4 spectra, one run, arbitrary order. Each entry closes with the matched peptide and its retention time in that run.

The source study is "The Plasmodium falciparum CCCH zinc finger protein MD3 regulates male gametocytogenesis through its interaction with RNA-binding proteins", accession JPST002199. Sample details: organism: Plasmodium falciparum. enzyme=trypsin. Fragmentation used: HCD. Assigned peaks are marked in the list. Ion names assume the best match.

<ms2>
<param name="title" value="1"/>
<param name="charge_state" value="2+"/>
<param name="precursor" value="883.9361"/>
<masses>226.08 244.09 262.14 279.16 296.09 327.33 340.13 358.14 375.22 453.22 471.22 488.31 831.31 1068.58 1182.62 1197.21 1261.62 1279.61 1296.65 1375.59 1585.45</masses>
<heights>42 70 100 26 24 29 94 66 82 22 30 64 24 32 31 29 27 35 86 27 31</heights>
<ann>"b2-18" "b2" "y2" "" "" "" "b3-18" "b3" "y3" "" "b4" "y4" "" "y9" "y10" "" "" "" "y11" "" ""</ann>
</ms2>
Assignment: ENNLNNENTHVIIDK (confidence 99%)
Eluted at 21.8 min

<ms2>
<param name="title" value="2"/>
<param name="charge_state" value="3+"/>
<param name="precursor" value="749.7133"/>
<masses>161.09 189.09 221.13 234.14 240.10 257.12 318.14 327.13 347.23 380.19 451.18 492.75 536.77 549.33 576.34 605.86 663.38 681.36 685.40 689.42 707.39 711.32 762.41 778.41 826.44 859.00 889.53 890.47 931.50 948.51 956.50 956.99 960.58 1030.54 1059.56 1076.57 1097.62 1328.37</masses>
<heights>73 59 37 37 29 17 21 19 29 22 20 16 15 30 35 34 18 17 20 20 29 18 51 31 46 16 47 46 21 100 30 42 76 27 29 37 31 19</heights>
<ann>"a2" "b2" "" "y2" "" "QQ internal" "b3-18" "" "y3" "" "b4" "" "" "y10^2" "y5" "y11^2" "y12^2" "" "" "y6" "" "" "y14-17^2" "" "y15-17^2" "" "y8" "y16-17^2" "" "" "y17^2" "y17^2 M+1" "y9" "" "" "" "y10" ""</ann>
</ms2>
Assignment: STFDQQQSDLHASLLTQLSK (confidence 99%)
Eluted at 34.3 min

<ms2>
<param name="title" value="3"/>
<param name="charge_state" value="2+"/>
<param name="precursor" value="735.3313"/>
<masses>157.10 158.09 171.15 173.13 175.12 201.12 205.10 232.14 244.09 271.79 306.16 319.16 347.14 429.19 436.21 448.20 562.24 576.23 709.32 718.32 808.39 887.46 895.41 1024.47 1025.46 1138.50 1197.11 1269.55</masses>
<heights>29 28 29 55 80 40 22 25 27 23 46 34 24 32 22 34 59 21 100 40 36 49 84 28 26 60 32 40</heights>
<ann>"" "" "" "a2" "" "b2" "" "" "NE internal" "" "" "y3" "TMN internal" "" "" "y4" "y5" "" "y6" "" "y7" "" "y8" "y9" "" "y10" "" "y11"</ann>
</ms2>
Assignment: VTMNESVFNEGDK (confidence 99%)
Eluted at 26.5 min

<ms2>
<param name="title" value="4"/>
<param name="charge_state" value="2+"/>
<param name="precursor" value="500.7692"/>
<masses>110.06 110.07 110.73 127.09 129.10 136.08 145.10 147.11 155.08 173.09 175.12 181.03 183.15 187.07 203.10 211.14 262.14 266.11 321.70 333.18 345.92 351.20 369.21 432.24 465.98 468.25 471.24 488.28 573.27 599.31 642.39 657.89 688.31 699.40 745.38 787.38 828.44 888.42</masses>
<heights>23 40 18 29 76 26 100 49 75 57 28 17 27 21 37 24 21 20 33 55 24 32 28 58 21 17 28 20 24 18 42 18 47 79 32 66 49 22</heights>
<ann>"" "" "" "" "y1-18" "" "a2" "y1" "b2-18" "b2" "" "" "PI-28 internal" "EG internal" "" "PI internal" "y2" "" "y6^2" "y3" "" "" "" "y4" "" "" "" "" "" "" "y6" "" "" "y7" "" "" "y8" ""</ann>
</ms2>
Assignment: ATEGPIVADK (confidence 99%)
Eluted at 18.9 min